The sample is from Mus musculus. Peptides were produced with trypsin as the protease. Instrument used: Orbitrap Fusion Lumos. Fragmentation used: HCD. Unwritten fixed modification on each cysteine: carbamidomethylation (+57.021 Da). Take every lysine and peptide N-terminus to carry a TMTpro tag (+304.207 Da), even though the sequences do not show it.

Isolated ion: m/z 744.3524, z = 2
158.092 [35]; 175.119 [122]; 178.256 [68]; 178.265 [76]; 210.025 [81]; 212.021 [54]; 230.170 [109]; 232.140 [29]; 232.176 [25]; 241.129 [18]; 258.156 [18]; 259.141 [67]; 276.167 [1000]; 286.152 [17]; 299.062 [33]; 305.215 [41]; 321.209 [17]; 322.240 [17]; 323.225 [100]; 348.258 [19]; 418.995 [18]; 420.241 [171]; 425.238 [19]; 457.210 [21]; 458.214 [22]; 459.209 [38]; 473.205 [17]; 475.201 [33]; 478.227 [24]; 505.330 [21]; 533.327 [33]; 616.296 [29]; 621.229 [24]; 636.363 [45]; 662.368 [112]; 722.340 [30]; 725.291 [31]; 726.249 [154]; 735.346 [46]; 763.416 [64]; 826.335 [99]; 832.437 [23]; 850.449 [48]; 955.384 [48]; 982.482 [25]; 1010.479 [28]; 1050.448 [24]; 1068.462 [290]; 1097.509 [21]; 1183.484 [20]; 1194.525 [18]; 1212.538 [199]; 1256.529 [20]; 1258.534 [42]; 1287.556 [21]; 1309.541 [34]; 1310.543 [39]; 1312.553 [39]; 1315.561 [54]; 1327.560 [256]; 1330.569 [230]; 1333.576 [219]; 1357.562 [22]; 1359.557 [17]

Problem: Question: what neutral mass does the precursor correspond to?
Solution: With 1.00728 as the proton mass, (m/z − 1.00728) × 2 = 1486.690 Da.

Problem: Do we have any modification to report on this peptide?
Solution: No modifications to list.

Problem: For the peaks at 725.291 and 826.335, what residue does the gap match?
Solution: The separation is 101.044, consistent with threonine (T) at residue mass 101.048.

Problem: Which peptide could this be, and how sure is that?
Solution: DLETSCSDTR
ID confidence: confident, 99%

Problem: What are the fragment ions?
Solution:
y1-NH3 158.092
y1 175.119
y2-H2O 258.156
y2-NH3 259.141
y2 276.167
cleaved tag 305.215
b1 420.241
y4 478.227
a2 505.330
b2 533.327
y5-NH3 621.229
b3 662.368
y6 725.291
p-H2O++ 735.346
b4 763.416
y7 826.335
b5-H2O 832.437
b5 850.449
y8 955.384
a6 982.482
b6 1010.479
y9-H2O 1050.448
y9 1068.462
b7 1097.509
b8-H2O 1194.525
b8 1212.538

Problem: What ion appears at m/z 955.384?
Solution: What appears at m/z 955.384 is y8, namely the last 8 residues (ETSCSDTR), charge 1+.

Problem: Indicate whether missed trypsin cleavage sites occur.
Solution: No.

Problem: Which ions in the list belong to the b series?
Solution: b1, b2, b3, b4, b5, b6, b7 and b8.